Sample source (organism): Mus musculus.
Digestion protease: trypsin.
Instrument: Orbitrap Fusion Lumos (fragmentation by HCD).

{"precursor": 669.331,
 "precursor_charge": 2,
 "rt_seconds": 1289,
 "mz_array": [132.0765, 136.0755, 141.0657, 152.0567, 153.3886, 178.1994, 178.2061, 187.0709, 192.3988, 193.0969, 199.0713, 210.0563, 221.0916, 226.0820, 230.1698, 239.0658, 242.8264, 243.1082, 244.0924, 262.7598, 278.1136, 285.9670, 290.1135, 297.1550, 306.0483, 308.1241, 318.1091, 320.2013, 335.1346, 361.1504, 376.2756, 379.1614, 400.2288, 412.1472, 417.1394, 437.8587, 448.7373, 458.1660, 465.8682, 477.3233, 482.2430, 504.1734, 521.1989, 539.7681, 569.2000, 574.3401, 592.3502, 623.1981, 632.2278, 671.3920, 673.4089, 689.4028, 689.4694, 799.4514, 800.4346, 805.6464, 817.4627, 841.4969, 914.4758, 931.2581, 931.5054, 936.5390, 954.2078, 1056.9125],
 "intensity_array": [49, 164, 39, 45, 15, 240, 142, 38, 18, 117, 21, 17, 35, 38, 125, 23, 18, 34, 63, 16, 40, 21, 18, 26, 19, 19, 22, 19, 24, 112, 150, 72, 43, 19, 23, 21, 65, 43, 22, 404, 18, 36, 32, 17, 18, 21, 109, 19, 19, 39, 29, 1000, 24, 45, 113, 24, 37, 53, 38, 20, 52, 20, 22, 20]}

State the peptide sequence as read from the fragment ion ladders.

A neutral mass of 1336.647 Da follows from the precursor at m/z 669.331 with charge 2+.

y ions read from the C-terminal end; the starting point is water plus a proton (19.018):
y1 376.2756: +357.2578 = K(+229.16)
y2 477.3233: +101.0477 = T
y3 592.3502: +115.0269 = D
y4 689.4028: +97.0526 = P
y5 817.4627: +128.0599 = Q
y6 931.5054: +114.0427 = N
Difference between MH+ and the last y ion: 406.15 = an unassigned stretch

b series read N-terminus first; origin at a proton (1.007):
b? 187.0709: +186.0636 = tentatively W, or A + D, or E + G, order unknown
b? 244.0924: +57.0215 = G
b? 521.1989: +277.1065 = tentatively N + Y, order unknown

Given the precursor mass, the b ion at 244.0924 and the y ion at 931.5054 break bonds that are 163.06 apart: Y

These singly charged ions give only part of the sequence: {186.0636}GYNQPDTK(+229.16).

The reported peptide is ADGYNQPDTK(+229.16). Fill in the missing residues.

186.0636: AD, 186.064 by calculation
The whole peptide comes to 1336.646 Da, against 1336.647 measured.

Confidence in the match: 99%
Fragment assignments: imm(Y) (136.0755) | b2 (187.0709) | int. GY-CO (193.0969) | int. GY (221.0916) | b3-H2O (226.0820) | cleaved tag (230.1698) | int. NQ (243.1082) | b3 (244.0924) | int. YN (278.1136) | int. GYN (335.1346) | y1 (376.2756) | y5-H2O 2+ (400.2288) | y2 (477.3233) | b5-NH3 (504.1734) | b5 (521.1989) | y3-H2O (574.3401) | y3 (592.3502) | b6-NH3 (632.2278) | y4-H2O (671.3920) | y4 (689.4028) | y5-H2O (799.4514) | y5-NH3 (800.4346) | y5 (817.4627) | y6-NH3 (914.4758) | y6 (931.5054)